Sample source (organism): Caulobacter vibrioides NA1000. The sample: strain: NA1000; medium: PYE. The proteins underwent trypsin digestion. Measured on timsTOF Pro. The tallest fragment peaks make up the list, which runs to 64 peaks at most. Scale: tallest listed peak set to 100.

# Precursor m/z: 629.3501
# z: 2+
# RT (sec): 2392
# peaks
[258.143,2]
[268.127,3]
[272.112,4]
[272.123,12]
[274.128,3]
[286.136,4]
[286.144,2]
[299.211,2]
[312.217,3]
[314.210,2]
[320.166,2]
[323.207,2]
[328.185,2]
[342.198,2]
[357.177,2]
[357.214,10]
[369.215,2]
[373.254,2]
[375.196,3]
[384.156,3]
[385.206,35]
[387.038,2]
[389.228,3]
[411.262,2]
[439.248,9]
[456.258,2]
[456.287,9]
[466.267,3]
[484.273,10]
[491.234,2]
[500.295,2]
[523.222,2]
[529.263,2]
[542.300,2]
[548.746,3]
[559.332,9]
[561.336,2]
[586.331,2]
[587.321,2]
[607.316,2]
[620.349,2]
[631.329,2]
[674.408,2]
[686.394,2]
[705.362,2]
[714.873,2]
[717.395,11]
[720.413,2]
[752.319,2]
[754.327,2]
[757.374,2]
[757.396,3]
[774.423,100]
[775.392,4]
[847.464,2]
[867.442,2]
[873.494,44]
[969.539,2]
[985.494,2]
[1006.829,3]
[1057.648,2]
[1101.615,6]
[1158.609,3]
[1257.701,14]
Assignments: 272.123 (b3+) | 286.136 (int(GDL)) | 328.185 (int(DLV)) | 357.214 (a4+) | 373.254 (y3+) | 385.206 (b4+) | 466.267 (b5-H2O+) | 484.273 (b5+) | 542.300 (y4-NH3+) | 559.332 (y4+) | 620.349 (precursor-H2O++) | 717.395 (y6+) | 757.396 (y7-NH3+) | 774.423 (y7+) | 873.494 (y8+) | 969.539 (y9-NH3+) | 1158.609 (y11+)
Proposed peptide: VGDLVGGTWVVR (0.99)
Molecular formula: C57H92N16O16
Monoisotopic mass: 1256.6877 Da
Precursor error: -1.6 ppm
Explained intensity: 66%
Order taken from the database: G2-D3, G7-T8, V10-R12